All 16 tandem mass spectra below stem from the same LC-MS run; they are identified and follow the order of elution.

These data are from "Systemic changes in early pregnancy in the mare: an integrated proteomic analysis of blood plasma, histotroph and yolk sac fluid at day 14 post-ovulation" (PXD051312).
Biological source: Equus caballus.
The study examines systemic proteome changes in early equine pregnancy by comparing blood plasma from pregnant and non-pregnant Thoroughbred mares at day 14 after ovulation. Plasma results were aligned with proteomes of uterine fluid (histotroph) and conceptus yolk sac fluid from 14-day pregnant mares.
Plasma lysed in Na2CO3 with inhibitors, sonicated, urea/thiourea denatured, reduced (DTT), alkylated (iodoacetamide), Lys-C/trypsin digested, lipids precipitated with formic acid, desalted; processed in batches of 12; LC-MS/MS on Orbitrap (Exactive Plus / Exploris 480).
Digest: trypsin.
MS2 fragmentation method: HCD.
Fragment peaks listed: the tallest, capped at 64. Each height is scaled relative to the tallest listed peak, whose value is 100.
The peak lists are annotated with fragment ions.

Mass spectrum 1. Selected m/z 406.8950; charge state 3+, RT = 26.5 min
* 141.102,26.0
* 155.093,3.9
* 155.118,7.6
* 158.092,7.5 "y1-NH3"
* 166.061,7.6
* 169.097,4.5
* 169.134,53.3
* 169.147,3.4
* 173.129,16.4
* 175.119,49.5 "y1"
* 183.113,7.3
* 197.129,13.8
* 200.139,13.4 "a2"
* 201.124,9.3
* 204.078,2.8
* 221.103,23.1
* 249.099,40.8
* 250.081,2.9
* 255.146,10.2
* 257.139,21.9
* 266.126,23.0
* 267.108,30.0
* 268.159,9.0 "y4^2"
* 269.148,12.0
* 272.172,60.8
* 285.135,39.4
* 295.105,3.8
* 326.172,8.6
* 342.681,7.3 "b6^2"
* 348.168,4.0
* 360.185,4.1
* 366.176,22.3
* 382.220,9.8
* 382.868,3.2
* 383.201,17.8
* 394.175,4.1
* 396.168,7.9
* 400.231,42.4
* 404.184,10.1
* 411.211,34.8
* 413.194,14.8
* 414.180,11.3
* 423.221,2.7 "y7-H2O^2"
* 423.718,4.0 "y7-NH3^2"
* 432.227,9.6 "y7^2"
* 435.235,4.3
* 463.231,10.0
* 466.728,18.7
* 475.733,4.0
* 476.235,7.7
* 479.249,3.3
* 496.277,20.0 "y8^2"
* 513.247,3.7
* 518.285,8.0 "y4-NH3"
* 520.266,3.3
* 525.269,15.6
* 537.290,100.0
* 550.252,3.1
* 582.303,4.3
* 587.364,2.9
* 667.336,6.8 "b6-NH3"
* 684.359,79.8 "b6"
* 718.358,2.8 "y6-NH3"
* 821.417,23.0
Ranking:
1. NIKQAEFGRR [90%]
Bonds covered: 4 of 9

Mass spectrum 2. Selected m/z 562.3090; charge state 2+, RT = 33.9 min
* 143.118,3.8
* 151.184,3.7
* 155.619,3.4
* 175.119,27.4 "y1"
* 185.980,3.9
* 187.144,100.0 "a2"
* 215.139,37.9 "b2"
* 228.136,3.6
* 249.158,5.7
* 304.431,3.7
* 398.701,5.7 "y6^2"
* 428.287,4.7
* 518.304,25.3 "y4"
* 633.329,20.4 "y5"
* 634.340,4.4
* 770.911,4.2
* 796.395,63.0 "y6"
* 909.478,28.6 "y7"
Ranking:
1. TLIYDTNKR [98%]
Bonds covered: 5 of 8

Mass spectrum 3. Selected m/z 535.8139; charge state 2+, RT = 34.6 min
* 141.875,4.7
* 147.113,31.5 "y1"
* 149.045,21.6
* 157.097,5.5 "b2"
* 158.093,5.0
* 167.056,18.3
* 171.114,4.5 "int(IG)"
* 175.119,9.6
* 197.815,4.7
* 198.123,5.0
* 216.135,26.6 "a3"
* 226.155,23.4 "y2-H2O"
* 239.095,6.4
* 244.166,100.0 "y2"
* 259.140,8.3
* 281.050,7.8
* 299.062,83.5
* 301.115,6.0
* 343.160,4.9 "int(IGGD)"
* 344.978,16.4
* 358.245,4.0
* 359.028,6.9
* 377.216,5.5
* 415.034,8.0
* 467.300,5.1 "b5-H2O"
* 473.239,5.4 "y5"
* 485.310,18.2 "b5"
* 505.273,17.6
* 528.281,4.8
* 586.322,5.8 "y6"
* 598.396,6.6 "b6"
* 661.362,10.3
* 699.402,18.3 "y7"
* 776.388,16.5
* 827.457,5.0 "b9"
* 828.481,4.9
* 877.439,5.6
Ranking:
1. GVSKIIGGDPK [99%]
Bonds covered: 6 of 10

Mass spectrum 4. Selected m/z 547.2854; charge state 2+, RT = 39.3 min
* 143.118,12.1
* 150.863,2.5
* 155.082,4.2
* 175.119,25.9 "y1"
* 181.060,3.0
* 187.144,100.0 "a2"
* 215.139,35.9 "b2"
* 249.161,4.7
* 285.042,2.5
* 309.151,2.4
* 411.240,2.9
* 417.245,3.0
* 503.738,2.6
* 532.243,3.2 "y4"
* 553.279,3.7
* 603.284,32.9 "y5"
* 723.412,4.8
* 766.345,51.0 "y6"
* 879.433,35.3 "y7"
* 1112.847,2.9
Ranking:
1. TLIYANNER [99%]
Bonds covered: 5 of 8

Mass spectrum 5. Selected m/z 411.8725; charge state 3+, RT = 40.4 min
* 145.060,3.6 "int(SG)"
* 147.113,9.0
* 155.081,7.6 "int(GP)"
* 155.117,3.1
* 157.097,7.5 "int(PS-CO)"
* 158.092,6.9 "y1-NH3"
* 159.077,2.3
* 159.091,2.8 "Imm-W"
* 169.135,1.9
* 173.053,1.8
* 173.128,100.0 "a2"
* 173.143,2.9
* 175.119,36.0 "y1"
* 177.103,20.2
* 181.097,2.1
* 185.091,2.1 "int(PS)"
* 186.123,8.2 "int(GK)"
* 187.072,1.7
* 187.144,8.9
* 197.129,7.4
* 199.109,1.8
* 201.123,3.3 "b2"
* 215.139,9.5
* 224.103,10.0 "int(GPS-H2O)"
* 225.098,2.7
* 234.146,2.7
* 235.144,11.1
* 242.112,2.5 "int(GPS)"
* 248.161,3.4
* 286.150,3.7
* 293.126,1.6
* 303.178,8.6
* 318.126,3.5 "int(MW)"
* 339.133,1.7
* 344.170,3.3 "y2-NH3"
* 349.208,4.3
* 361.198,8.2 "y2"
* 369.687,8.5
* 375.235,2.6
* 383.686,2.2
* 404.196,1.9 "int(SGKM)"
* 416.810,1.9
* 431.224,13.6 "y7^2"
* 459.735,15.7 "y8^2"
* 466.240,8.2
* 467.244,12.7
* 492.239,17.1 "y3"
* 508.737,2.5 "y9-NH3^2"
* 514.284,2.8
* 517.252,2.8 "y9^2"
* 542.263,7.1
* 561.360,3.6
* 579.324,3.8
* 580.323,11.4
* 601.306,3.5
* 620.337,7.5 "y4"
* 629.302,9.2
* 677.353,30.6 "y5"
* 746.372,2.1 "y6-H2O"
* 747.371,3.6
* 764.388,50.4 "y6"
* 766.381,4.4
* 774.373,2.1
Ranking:
1. TVDGPSGKMWR [99%]
Bonds covered: 9 of 10

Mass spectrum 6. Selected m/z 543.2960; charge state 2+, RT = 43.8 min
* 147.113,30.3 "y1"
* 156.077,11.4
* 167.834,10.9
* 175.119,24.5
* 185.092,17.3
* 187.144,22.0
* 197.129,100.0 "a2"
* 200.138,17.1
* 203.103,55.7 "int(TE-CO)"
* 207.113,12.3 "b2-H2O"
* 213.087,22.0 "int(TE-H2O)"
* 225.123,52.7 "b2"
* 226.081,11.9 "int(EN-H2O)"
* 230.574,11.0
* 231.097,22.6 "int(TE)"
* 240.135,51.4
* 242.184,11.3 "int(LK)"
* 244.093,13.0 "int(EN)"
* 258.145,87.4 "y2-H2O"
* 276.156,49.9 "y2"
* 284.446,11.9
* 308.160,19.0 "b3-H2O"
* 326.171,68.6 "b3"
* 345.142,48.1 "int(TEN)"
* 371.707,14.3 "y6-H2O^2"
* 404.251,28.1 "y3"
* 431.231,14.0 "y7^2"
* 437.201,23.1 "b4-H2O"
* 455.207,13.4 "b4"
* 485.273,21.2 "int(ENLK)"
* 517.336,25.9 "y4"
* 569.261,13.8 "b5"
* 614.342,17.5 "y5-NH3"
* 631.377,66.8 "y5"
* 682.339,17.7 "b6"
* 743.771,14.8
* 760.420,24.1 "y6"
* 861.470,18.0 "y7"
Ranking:
1. [Gln->pyro-Glu]-QLTENLKEK [99%]
Bonds covered: 7 of 8

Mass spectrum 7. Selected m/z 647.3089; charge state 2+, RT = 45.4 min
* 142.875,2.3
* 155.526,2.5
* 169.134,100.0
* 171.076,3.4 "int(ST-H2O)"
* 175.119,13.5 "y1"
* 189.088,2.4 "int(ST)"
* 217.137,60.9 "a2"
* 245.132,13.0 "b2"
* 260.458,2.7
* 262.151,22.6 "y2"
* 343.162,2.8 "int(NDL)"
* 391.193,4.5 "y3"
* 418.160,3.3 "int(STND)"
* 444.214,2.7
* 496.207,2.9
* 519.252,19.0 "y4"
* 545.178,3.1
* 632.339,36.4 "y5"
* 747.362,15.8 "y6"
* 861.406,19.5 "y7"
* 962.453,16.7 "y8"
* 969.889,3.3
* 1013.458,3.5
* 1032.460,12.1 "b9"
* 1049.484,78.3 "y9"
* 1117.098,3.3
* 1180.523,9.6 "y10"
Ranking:
1. LMSTNDLQESR [99%]
Bonds covered: 10 of 10

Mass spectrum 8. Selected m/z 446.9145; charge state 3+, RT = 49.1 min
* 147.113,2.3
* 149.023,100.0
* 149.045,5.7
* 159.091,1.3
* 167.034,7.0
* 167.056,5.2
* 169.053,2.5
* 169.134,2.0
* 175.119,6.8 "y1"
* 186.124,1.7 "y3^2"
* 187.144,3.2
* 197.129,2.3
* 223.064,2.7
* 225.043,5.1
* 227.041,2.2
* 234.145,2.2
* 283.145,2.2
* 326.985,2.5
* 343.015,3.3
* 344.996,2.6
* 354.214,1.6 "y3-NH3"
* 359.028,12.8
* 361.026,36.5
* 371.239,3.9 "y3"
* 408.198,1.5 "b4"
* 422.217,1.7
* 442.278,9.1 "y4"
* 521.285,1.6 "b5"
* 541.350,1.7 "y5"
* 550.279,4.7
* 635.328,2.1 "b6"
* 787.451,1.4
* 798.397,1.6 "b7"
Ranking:
1. NVHGINYVAPVR [90%]
Bonds covered: 7 of 11

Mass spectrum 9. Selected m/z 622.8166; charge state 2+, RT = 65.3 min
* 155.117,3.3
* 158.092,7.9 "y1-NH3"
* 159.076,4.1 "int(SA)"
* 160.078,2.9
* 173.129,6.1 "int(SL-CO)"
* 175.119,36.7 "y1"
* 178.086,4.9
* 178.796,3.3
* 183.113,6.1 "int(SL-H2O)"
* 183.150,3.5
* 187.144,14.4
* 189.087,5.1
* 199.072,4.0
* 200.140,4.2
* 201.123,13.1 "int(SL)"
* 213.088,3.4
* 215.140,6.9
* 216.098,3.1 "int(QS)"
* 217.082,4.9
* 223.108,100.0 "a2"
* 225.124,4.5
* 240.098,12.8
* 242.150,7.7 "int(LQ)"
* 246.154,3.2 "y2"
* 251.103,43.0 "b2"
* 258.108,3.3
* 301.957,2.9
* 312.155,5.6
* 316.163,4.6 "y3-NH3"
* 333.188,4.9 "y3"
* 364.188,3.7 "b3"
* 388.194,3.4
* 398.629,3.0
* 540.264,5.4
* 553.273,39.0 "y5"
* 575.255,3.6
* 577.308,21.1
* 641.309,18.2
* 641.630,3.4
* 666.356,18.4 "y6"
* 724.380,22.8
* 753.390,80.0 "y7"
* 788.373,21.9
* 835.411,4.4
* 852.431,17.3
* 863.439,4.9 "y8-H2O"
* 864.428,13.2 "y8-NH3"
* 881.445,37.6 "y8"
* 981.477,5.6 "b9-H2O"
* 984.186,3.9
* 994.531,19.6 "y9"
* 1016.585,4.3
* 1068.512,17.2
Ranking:
1. SYLQSLGYSAR [99%]
Bonds covered: 8 of 10

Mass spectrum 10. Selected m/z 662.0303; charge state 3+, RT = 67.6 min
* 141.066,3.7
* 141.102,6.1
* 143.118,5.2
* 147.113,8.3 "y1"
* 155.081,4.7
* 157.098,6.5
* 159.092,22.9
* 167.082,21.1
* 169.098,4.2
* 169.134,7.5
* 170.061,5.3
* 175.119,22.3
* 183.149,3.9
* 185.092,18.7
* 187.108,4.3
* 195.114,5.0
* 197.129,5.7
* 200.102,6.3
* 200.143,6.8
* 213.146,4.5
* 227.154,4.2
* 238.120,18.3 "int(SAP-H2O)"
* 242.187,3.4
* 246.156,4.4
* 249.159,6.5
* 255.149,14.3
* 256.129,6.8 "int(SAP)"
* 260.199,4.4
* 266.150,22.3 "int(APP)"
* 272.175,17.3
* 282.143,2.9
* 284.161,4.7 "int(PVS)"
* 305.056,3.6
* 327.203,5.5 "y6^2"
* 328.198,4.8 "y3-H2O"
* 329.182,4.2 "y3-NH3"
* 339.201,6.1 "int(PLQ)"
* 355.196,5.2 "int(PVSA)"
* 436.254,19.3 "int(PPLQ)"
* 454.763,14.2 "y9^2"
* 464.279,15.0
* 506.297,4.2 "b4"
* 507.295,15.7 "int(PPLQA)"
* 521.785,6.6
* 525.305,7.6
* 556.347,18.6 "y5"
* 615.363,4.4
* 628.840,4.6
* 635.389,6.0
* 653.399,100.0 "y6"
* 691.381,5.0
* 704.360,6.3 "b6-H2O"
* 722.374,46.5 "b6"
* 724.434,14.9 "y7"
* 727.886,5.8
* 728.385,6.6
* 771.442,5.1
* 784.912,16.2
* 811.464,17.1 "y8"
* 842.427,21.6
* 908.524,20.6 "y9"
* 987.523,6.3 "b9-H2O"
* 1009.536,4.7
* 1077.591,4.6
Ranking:
1. KTYITDPVSAPSAPPLQAK [90%]
Bonds covered: 8 of 18

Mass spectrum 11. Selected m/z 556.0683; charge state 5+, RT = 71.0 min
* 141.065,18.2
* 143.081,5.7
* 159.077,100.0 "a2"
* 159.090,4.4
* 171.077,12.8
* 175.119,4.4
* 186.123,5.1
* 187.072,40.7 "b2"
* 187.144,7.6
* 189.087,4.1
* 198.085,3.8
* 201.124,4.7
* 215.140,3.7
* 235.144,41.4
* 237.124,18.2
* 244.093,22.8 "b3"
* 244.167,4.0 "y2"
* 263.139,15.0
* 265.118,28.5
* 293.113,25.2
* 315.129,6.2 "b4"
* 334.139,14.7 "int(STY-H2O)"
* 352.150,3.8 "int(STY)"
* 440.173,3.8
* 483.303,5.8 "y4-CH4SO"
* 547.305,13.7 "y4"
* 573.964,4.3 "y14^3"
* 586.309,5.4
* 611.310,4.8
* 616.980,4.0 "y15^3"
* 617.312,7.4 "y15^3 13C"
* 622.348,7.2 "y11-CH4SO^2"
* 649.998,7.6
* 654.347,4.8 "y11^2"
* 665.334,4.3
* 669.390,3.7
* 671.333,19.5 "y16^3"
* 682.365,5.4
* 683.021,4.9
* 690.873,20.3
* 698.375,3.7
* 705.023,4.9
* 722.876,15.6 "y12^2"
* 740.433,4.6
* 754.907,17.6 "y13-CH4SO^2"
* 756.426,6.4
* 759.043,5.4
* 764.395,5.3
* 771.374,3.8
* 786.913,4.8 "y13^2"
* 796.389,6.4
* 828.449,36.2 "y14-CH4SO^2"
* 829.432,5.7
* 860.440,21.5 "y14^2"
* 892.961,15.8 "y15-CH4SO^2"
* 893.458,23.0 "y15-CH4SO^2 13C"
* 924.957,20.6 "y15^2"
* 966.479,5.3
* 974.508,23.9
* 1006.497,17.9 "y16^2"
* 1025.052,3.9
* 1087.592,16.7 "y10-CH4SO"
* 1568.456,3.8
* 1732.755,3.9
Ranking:
1. DAGASTYVYEFQHRPSFSSVM[Oxidation]RPK [90%]
Bonds covered: 11 of 23

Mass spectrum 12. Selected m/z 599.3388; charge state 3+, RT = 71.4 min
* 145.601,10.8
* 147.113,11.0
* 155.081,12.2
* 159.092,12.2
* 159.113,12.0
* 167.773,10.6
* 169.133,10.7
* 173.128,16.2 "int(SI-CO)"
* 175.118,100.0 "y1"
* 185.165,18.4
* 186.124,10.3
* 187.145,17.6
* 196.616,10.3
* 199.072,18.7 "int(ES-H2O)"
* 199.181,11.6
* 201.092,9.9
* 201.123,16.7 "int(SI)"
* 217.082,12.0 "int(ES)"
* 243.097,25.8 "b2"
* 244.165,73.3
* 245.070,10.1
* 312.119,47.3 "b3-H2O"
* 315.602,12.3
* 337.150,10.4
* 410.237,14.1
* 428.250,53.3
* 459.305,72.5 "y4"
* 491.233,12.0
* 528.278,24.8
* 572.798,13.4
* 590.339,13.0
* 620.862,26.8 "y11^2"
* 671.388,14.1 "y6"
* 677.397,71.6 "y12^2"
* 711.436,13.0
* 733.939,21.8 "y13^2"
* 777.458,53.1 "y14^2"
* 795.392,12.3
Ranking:
1. [Acetyl]-AESIIVRVQSPDGVKR [90%]
Bonds covered: 7 of 15

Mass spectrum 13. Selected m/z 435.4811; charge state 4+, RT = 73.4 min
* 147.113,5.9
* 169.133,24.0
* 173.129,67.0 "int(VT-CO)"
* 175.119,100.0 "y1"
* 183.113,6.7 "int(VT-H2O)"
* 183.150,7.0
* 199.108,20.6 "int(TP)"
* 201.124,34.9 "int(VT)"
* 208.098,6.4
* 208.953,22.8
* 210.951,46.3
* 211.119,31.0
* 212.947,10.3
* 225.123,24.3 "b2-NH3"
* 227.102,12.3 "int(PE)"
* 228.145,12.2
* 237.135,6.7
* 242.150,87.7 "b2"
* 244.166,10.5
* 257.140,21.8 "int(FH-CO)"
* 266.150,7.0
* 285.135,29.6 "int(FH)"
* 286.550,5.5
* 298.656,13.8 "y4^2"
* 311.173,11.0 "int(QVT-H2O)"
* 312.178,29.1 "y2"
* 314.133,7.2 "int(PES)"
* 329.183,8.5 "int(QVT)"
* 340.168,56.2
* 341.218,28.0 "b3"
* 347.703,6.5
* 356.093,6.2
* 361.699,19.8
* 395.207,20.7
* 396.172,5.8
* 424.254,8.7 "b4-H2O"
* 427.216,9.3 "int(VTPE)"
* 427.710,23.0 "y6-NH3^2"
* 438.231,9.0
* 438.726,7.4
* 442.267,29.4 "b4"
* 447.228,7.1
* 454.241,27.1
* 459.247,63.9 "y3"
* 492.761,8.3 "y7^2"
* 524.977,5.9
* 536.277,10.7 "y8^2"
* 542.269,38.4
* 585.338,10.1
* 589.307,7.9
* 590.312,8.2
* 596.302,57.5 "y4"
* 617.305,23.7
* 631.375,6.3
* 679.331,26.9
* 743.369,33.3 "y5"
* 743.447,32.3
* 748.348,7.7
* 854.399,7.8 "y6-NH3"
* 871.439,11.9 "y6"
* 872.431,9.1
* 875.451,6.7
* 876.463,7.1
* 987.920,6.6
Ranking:
1. IQVTPESLQFHFHR [99%]
Bonds covered: 11 of 13

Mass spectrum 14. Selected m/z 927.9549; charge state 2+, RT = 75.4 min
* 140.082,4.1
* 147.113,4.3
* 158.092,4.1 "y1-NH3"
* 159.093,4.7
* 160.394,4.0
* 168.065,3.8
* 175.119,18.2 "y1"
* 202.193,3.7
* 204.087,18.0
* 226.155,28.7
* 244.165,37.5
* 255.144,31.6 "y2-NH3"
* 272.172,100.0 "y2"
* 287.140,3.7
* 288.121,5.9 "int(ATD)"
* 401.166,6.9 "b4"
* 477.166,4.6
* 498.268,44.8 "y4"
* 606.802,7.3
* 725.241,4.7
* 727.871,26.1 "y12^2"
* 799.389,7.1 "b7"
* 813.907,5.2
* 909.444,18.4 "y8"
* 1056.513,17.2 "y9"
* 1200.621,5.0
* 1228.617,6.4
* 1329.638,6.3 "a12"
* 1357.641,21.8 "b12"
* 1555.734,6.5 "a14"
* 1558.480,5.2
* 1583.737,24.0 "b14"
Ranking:
1. [Acetyl]-AATDLERFPNAEPEPR [99%]
Bonds covered: 6 of 15

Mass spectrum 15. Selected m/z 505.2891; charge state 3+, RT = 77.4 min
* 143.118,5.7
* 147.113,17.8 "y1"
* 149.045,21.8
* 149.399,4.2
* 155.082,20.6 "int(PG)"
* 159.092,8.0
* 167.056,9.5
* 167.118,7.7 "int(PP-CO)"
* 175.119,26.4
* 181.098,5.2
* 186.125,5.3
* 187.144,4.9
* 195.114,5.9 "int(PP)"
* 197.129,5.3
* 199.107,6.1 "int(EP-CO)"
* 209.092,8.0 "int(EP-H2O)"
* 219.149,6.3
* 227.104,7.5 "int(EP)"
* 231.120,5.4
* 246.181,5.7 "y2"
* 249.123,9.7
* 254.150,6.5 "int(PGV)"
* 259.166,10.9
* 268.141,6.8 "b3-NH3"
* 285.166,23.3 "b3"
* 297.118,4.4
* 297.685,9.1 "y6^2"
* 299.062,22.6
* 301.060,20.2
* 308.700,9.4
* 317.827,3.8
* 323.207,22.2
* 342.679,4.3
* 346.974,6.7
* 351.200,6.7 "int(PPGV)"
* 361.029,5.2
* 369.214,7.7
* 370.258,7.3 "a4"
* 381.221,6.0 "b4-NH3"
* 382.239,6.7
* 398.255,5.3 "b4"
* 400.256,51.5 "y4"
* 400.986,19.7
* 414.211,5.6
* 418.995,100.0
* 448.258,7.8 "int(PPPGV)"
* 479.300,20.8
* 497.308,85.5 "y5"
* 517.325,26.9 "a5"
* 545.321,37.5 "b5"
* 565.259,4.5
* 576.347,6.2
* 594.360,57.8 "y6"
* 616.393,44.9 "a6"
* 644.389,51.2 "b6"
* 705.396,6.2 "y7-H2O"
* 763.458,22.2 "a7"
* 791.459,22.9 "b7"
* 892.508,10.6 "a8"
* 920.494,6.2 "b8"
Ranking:
1. AGRIFVFEPPPGVK [99%]
Bonds covered: 10 of 13

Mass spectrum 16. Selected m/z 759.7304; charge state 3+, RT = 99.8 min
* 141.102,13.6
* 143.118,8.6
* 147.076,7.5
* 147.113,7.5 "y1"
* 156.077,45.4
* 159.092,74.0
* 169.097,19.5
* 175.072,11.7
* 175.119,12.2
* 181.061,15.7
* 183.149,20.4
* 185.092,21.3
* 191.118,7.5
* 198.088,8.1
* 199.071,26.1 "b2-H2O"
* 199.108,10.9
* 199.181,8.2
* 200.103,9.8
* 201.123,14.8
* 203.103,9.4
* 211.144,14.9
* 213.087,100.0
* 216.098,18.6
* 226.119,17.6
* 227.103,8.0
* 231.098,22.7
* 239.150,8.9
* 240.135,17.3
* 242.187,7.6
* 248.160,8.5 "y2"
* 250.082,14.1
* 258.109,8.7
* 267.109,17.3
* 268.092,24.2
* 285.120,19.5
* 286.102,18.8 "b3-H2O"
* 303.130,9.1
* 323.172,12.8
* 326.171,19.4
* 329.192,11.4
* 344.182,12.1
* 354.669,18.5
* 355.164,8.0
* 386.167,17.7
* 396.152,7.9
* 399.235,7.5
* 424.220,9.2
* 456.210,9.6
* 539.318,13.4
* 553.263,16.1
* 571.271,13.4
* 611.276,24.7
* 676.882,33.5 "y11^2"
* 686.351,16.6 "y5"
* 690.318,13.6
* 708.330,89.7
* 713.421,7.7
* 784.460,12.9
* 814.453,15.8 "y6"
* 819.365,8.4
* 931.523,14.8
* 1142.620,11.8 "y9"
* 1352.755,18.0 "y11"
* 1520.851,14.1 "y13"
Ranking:
1. [Acetyl]-SSSQPDIPAPLTNLKFQYTK [90%]
Bonds covered: 7 of 19